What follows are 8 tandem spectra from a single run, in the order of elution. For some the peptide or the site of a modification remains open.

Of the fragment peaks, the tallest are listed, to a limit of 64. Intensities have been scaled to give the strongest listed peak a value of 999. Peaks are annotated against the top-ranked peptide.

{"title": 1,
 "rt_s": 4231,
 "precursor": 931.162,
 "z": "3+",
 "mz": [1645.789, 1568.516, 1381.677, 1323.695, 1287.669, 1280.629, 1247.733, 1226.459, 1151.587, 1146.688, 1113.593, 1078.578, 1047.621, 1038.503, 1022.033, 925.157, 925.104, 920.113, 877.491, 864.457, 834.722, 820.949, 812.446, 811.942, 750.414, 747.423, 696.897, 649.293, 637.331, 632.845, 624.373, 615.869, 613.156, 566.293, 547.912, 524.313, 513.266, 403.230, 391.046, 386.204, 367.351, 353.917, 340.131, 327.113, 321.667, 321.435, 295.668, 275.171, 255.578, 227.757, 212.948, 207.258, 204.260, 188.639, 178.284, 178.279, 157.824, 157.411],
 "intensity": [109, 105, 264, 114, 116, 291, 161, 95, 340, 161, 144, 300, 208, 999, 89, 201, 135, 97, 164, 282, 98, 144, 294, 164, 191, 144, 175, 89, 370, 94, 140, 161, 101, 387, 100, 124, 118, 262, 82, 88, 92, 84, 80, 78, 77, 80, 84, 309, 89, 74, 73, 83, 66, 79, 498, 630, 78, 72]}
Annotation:
| m/z | ion |
|---|---|
| 1038.503 | y9 |
| 566.293 | y5 |
| 637.331 | y6 |
| 1151.587 | y10 |
| 275.171 | y3 |
| 812.446 | b15-H2O++ isotope |
| 1280.629 | y11 |
| 864.457 | y8 |
| 1381.677 | y12 |
| 403.230 | y4 |
| 1047.621 | b10 |
| 925.157 | precursor-H2O+++ |
| 750.414 | y7 |
| 696.897 | b13-H2O++ |
| 877.491 | b16++ |
| 811.942 | b15-H2O++ |
| 1146.688 | b11 |
| 1247.733 | b12 |
| 820.949 | b15++ |
| 1113.593 | b20++ |
| 747.423 | b14-H2O++ |
| 624.373 | b12++ |
| 524.313 | b10++ |
| 513.266 | b5 |
| 1287.669 | b23++ |
| 1645.789 | y14 |
| 386.204 | y4-NH3 |
Sequence: VVENAKPLPVVTYTEIC[+71.0371]NLAYQGAK
Assignment confidence: fairly confident

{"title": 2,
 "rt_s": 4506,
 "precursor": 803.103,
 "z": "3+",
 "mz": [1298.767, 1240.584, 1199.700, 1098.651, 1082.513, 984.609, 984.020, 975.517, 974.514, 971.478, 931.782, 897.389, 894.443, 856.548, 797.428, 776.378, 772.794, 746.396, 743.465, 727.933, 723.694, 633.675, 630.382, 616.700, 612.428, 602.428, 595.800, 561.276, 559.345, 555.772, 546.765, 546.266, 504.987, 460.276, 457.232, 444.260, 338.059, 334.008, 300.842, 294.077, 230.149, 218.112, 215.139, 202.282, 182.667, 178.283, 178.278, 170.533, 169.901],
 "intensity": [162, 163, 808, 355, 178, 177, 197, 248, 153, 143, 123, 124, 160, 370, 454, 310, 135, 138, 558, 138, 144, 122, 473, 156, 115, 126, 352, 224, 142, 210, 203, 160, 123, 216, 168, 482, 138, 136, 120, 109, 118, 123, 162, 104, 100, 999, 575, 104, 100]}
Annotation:
| m/z | ion |
|---|---|
| 1199.700 | y11 |
| 743.465 | y7 |
| 630.382 | y6 |
| 797.428 | precursor-NH3+++ |
| 856.548 | y8 |
| 1098.651 | y10 |
| 595.800 | b11-H2O++ |
| 776.378 | b14++ |
| 561.276 | b5-NH3 |
| 460.276 | y4 |
| 546.765 | b10-H2O++ isotope |
| 984.609 | y9 |
| 1298.767 | y12 |
| 894.443 | b8 |
| 546.266 | b10-H2O++ |
| 974.514 | b18++ |
| 559.345 | y5 |
Sequence: QHALQSTQQSVTNQILAVLEAK
Assignment confidence: fairly confident

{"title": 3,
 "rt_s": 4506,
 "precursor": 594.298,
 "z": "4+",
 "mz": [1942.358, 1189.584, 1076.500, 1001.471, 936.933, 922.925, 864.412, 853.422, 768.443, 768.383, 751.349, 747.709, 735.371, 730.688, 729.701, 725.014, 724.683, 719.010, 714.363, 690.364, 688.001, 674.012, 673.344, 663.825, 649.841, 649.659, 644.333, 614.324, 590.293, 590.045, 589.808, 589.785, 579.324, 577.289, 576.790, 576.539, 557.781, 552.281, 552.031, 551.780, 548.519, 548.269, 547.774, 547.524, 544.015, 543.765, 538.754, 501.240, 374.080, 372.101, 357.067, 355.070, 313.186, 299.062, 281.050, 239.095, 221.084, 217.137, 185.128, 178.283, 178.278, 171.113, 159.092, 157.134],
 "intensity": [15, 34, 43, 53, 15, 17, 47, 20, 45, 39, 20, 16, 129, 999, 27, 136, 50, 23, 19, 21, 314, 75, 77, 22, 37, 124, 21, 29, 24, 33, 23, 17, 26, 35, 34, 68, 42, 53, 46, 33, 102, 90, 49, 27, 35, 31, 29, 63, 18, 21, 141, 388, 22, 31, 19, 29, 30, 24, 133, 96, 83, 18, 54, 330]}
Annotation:
| m/z | ion |
|---|---|
| 730.688 | y18+++ |
| 157.134 | a2 |
| 688.001 | y17+++ |
| 185.128 | b2 |
| 649.659 | y16+++ |
| 548.519 | y18++++ isotope |
| 548.269 | y18++++ |
| 673.344 | y6-NH3 |
| 576.539 | y19++++ |
| 501.240 | y8++ |
| 1001.471 | y8 |
| 864.412 | y7 |
| 1076.500 | b9 |
| 557.781 | y9++ |
| 768.383 | y19+++ |
| 649.841 | y11++ |
| 576.790 | y19++++ isotope |
| 590.045 | precursor-NH3++++ |
| 538.754 | b9++ |
| 614.324 | y10++ |
| 590.293 | precursor-NH3++++ isotope |
| 313.186 | b3 |
| 690.364 | y6 |
| 714.363 | y12++ |
Sequence: ALQDSRFEEAIIHC[+71.0371]IEETAK
Assignment confidence: fairly confident

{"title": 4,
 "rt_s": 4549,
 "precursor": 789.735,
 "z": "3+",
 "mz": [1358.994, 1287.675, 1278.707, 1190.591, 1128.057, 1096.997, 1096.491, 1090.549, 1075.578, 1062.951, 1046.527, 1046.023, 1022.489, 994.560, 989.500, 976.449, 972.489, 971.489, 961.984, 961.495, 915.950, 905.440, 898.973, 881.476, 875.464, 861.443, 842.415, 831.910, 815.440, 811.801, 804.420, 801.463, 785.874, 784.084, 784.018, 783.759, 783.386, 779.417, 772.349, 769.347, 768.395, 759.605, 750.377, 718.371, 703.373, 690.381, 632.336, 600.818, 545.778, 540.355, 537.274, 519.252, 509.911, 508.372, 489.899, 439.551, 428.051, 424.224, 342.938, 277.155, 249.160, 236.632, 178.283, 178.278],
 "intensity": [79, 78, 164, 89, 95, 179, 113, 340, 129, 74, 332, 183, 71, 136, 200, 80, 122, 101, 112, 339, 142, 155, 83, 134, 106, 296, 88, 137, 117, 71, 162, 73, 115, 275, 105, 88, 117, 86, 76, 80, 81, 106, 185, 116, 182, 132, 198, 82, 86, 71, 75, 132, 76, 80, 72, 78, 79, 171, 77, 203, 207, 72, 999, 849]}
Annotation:
| m/z | ion |
|---|---|
| 1046.527 | y17++ isotope |
| 249.160 | a2 |
| 277.155 | b2 |
| 1046.023 | y17++ |
| 424.224 | b3 |
| 915.950 | y15++ |
| 1075.578 | y9 |
| 972.489 | y16++ |
| 785.874 | y13++ |
| 1190.591 | y10 |
| 842.415 | y14++ |
Sequence: IYFIFLNHEDHFLSTFPAR
Assignment confidence: fairly confident

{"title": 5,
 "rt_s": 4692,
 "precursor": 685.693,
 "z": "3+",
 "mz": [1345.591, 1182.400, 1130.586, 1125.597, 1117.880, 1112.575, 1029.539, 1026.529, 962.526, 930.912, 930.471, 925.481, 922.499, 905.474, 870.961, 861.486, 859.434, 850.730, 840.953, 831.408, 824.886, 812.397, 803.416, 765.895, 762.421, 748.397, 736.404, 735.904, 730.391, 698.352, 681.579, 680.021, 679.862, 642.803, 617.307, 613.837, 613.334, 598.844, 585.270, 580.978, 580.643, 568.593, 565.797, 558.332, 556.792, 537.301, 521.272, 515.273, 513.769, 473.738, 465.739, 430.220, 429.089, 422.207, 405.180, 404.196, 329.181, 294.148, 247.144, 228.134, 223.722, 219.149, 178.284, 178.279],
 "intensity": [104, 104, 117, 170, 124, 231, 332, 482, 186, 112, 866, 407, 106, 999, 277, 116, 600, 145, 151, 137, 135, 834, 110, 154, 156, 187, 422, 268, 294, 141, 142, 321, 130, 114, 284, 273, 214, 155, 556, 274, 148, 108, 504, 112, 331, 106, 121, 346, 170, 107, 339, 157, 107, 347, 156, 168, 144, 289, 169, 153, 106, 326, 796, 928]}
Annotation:
| m/z | ion |
|---|---|
| 930.471 | b8 |
| 812.397 | y6 |
| 859.434 | b7 |
| 585.270 | y4 |
| 565.797 | b10++ |
| 1026.529 | y8 |
| 736.404 | b13++ isotope |
| 925.481 | y7 |
| 422.207 | y3 |
| 515.273 | b9++ |
| 465.739 | b8++ |
| 1029.539 | b9 |
| 556.792 | b10-H2O++ |
| 680.021 | precursor-NH3+++ |
| 730.391 | b6 |
| 294.148 | y2 |
| 617.307 | b5 |
| 613.837 | b11-H2O++ isotope |
| 735.904 | b13++ |
| 1112.575 | b10-H2O |
| 613.334 | b11-H2O++ |
| 748.397 | y6-CH4SO |
| 962.526 | y8-CH4SO |
| 513.769 | y8++ |
| 1125.597 | y9 |
| 404.196 | y3-H2O |
| 430.220 | b7++ |
| 405.180 | y3-NH3 |
| 228.134 | int(LN) |
| 329.181 | int(TLN) |
| 698.352 | y5 |
| 521.272 | y4-CH4SO |
| 1130.586 | b10 |
| 861.486 | y7-CH4SO |
Sequence: RLMDTIEAVTLNLYQM[Oxidation]K
Assignment confidence: confident

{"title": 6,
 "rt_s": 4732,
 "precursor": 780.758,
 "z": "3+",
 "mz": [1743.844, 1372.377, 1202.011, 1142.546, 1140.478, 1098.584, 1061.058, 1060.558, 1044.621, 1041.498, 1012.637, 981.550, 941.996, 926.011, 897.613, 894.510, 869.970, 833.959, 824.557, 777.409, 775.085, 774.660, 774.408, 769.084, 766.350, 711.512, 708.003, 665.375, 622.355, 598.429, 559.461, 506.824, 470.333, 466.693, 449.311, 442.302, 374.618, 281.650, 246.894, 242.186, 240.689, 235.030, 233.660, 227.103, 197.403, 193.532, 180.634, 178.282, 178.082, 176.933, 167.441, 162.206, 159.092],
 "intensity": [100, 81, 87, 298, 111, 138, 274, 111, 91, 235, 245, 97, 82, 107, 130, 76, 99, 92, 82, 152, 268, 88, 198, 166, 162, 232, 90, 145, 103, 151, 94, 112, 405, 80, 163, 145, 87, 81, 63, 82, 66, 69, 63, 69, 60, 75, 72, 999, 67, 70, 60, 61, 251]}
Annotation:
| m/z | ion |
|---|---|
| 470.333 | y4 |
| 1142.546 | b10 |
| 775.085 | precursor-NH3+++ |
| 159.092 | immonium W |
| 1012.637 | y9 |
| 1041.498 | b9 |
| 711.512 | y6 |
| 449.311 | y8++ |
| 598.429 | y5 |
| 665.375 | b5 |
| 897.613 | y8 |
| 506.824 | y9++ |
| 242.186 | y2-H2O |
Sequence: RFTLFSSSDTWDSVLKPILK
Assignment confidence: tentative
Close rivals: RFTLFSSSDTWDSVLKPLLK - tentative
These differ only by I and L, which have the same mass.

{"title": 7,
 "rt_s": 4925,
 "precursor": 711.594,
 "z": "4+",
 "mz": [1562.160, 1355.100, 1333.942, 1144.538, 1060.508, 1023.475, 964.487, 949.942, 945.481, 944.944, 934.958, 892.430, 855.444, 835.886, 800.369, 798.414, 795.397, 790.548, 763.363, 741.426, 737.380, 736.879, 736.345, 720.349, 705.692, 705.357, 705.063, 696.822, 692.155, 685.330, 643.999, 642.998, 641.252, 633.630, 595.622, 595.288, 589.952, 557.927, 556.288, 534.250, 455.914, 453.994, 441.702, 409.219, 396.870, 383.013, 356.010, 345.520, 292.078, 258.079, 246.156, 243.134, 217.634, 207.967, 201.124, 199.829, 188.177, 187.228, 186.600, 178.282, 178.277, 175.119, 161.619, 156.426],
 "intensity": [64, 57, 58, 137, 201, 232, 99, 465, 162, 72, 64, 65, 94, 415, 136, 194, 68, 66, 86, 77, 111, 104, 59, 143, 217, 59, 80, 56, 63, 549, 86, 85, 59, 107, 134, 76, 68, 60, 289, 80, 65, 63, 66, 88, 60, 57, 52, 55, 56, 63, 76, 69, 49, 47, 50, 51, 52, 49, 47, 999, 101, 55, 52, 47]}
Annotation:
| m/z | ion |
|---|---|
| 685.330 | y5 |
| 949.942 | b18++ |
| 835.886 | b16++ |
| 556.288 | y4 |
| 1023.475 | b19++ |
| 1060.508 | y8 |
| 798.414 | y6 |
| 945.481 | y7 |
| 720.349 | b20+++ |
| 1144.538 | b21++ |
| 800.369 | b15++ |
| 595.622 | b17+++ isotope |
| 633.630 | b18+++ |
| 409.219 | y3 |
| 763.363 | b21+++ |
| 595.288 | b17+++ |
| 246.156 | y2 |
| 243.134 | int(LE) |
| 892.430 | b17++ |
| 175.119 | y1 |
Sequence: EAGKPWKEADADTAEAIDFLEFYAR
Assignment confidence: fairly confident

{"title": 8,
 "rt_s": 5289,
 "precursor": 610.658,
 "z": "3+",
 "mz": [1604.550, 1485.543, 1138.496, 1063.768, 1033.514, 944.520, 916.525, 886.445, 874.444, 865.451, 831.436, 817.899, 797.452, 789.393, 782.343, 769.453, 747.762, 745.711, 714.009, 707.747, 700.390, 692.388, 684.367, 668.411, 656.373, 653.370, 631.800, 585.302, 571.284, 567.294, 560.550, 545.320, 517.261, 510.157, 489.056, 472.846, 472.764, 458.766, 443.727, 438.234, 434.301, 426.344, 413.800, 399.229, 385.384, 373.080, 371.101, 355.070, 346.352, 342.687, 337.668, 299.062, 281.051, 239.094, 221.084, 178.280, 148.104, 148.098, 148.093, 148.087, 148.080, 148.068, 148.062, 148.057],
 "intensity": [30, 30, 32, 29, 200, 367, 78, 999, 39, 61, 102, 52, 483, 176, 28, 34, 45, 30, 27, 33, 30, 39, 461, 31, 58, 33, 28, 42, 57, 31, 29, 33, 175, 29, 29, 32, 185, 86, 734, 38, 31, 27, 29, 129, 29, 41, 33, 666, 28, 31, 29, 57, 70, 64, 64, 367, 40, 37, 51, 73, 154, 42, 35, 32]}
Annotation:
| m/z | ion |
|---|---|
| 886.445 | y8 |
| 443.727 | y8++ |
| 797.452 | b7 |
| 684.367 | b6 |
| 944.520 | b8 |
| 1033.514 | y9 |
| 472.764 | b8++ |
| 789.393 | y7 |
| 517.261 | y9++ |
| 399.229 | b7++ |
| 916.525 | a8 |
| 656.373 | a6 |
| 571.284 | b5 |
| 585.302 | y5 |
| 438.234 | y4 |
| 769.453 | a7 |
| 567.294 | y5-H2O |
| 342.687 | b6++ |
Sequence: ERDGLIIFPGFFGFSK
Assignment confidence: fairly confident

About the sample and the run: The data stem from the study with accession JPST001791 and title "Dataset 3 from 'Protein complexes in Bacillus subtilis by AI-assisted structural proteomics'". Species of origin: Bacillus subtilis subsp. subtilis str. 168. Digested with trypsin. The data come from Orbitrap Fusion Lumos.